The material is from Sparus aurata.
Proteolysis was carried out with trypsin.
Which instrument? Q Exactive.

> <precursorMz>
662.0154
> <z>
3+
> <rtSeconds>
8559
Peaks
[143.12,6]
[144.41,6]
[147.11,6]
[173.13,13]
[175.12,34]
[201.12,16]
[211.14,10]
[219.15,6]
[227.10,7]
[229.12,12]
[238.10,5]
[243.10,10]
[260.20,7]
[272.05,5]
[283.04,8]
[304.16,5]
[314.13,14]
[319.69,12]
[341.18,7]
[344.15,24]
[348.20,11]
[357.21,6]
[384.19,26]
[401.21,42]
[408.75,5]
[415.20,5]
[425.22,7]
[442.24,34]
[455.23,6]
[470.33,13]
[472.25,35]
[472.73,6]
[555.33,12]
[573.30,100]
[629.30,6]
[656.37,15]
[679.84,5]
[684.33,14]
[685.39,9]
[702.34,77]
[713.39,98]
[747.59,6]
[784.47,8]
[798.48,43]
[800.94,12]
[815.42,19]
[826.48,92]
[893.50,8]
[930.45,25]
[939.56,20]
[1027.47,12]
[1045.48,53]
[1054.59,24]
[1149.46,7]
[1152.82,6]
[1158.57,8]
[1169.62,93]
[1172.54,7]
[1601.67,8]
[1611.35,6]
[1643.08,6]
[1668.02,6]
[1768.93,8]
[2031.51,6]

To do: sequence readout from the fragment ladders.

From precursor m/z 662.0154 and charge 3+, the neutral mass comes to 1983.024 Da.

The y series goes from the C-terminus, and its starting value is water plus a proton (19.018):
y1 175.12: +156.10 = R
y2 304.16: +129.04 = E
y3 401.21: +97.05 = P
y4 472.25: +71.04 = A
y5 573.30: +101.05 = T
y6 702.34: +129.04 = E
y7 815.42: +113.08 = L/I
y8 930.45: +115.03 = D
y9 1045.48: +115.03 = D
Last y ion to whole peptide (MH+): 938.55 = residues not identified by this step

b ladder, read from the N-terminal end, beginning with a proton (1.007):
b 442.24: +441.23 = residues not identified by this step
b 555.33: +113.09 = L/I
b 656.37: +101.04 = T
b 713.39: +57.02 = G
b 826.48: +113.09 = L/I
b 939.56: +113.08 = L/I
b 1054.59: +115.03 = D
b 1169.62: +115.03 = D

So far the sequence reads {441.23}LTGLLDDLETAPER, with masses in place of the unread parts. I and L are not distinguished.

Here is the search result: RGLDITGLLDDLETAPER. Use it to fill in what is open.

RGLD weighs 441.234, for the gap of 441.23.
Total: 1983.027 Da calculated, 1983.024 Da from the precursor.

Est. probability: 0.99
Ion assignments:
573.30	y5
713.39	b7
1169.62	b11
826.48	b8
702.34	y6
1045.48	y9
798.48	a8
401.21	y3
472.25	y4
442.24	b4
175.12	y1
384.19	y3-NH3
930.45	y8
1054.59	b10
344.15	int LDD
939.56	b9
815.42	y7
201.12	int LD-CO
656.37	b6
684.33	y6-H2O
1027.47	y9-H2O
319.69	b6-H2O 2+
555.33	b5
229.12	int LD
348.20	b7-H2O 2+
685.39	a7
227.10	int PE
425.22	b4-NH3
455.23	y4-NH3
304.16	y2